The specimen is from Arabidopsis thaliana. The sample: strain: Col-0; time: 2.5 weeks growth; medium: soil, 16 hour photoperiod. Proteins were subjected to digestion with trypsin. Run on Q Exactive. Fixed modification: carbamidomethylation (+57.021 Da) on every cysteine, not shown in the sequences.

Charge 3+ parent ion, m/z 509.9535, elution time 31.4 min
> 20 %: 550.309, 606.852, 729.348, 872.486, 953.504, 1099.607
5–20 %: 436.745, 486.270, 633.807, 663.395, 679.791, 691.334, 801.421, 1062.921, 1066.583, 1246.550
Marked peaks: 872.486: y7+; 436.745: y7++; 486.270: y8++ +V; 1099.607: y10+ +GA; 550.309: y10++; 606.852: y11++ +I; 663.395: y12++ +I
Likeliest peptide: DSIIGAVPRETLEK
Estimated probability: 90%
Could also be: n/a
Mods: none
Explained intensity: 70%
Observed mass: 1526.839 Da
Order not fixed by the main ion series: D1-S2, G5-A6, P8-K14